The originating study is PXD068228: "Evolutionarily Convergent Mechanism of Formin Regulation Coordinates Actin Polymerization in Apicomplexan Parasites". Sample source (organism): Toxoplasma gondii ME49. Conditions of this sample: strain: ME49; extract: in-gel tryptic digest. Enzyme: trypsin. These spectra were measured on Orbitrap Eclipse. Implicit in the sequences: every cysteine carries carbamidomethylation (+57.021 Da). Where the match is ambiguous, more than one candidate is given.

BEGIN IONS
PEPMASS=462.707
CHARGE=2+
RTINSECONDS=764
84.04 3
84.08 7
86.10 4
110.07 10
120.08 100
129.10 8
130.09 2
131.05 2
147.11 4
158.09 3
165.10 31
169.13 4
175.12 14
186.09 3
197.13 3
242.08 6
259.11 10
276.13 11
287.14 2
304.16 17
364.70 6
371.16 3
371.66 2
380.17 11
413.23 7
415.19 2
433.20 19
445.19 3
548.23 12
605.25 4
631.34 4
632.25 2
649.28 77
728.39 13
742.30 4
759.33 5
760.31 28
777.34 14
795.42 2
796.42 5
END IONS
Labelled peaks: 175.12 -> y1 +R; 304.16 -> y2 +E; 433.20 -> y3 +E; 548.23 -> y4 +D; 649.28 -> y5 +T; 777.34 -> y6 +Q; 276.13 -> b2 +FQ; 158.09 -> y1-NH3; 287.14 -> y2-NH3; 415.19 -> y3-H2O; 632.25 -> y5-NH3; 759.33 -> y6-H2O; 760.31 -> y6-NH3; 380.17 -> y6-H2O++; 259.11 -> b2-NH3; 84.04 -> imm(E-H2O); 120.08 -> imm(F)
Interpretation: FQTDEER 99%
Chemical formula: C38H57N11O16; Bond coverage: 6 of 6; Neutral mass: 923.399 Da; Order taken from the database: none